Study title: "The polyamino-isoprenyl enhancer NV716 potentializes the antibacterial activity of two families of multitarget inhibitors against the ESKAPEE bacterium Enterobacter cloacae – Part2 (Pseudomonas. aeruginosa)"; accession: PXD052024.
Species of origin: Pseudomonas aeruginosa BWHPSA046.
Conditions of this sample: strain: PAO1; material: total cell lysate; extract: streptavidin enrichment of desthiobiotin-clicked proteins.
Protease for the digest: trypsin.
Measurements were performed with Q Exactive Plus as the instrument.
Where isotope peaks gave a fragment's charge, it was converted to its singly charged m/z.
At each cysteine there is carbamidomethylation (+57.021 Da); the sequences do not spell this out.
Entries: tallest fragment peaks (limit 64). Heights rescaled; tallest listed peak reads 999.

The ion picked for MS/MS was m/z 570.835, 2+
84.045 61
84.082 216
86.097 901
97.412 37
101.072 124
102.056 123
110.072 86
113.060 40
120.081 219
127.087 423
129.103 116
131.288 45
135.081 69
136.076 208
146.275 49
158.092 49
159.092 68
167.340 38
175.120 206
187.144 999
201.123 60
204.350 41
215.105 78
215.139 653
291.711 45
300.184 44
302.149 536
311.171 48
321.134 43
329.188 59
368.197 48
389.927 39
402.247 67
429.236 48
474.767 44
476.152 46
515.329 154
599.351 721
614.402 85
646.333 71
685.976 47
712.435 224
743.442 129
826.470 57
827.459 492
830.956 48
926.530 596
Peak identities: {"y1 +R": 175.120, "y5": 599.351, "y5++": 300.184, "y6 +L": 712.435, "y7 +D": 827.459, "y8 +V": 926.530, "b2 +TL": 215.139, "b4 +VD": 429.236, "y1-NH3": 158.092, "a2": 187.144, "internal-VD": 215.105, "imm(L/I)": 86.097}
Putative peptide: TLVDLPVLDR
Estimated probability: 99%
Calculated monoisotopic mass: 1139.6550 Da; Share of listed intensity explained: 58%; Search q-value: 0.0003; Order not fixed by the main ion series: T1-L2, P6-D9